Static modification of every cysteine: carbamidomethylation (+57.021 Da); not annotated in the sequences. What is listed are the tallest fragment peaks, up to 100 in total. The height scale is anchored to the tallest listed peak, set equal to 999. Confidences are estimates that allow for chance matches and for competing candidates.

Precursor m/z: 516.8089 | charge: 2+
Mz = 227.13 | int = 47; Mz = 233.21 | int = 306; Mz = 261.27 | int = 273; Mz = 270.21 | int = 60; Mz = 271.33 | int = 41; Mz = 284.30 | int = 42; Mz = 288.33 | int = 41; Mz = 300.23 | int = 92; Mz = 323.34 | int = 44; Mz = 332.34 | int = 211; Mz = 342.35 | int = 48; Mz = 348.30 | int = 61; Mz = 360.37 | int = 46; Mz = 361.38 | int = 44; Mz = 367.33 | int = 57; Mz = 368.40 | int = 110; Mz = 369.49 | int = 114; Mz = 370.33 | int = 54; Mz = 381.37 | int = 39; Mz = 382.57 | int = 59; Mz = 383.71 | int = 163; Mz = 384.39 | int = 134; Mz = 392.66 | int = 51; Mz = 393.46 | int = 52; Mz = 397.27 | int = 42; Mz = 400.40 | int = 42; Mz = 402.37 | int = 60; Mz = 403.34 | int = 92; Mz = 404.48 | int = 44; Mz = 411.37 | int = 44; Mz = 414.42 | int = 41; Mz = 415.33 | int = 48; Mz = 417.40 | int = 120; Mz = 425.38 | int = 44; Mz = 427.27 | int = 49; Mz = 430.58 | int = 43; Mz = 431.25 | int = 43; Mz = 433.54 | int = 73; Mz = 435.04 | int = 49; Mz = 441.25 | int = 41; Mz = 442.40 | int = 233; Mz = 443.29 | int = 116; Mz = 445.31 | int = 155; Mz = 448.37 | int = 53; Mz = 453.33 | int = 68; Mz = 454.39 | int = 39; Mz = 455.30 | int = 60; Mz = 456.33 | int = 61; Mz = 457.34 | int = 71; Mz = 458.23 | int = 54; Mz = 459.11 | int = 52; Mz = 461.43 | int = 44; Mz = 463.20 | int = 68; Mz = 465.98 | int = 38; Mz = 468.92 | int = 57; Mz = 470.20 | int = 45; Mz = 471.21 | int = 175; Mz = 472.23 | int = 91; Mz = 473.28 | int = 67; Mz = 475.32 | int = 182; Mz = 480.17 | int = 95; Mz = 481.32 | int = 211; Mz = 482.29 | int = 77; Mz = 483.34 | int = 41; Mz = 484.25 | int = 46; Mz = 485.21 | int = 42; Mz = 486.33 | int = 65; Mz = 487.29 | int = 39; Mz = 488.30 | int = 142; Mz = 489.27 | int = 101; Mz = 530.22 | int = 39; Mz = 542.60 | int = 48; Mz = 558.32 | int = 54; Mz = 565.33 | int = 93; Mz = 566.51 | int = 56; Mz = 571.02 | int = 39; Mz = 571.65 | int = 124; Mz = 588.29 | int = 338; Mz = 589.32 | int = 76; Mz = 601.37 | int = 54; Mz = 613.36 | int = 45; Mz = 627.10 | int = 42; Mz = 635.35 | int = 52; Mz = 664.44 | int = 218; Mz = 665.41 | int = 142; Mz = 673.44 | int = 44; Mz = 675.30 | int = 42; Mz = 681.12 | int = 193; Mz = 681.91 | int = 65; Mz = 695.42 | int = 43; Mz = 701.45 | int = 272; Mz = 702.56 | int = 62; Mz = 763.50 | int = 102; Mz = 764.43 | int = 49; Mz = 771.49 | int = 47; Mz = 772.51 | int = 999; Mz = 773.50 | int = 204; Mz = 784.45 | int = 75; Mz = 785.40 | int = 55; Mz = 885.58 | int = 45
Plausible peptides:
1) FLALLDVNK 99%
Modified residues: none
Molecular formula: C49H81N11O13
Theoretical neutral mass: 1031.6015 Da
Explained intensity: 36%
Cleavages seen: 6 of 8
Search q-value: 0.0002
Taxon: Drosophila melanogaster
Annotated peaks:
- a2, 233.21
- y2 or b2, 261.27
- b3, 332.34
- y3, 360.37
- b4-H2O, 427.27
- b4, 445.31
- y4-H2O, 457.34
- y4, 475.32
- b5, 558.32
- y5, 588.29
- y5 M+1, 589.32
- b6, 673.44
- y6, 701.45
- y6 M+1, 702.56
- y7, 772.51
- y7 M+1, 773.50
- y8, 885.58

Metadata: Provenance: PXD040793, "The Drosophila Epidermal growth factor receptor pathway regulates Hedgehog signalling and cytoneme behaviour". The sample was prepared from Drosophila melanogaster. The sample: material: whole larvae; genotype: act-Gal4, Gal80ts > UAS-Ihog-RFP; treatment: RFP-Trap pull-down of Ihog-RFP; time: 18 h transgene expression; extract: RFP-Trap immunoprecipitate. Digestion enzyme: trypsin. The fragmentation method was CID, and the measurements were made on LTQ Orbitrap Velos. Fragments were measured at unit resolution, so match them within 0.5 m/z.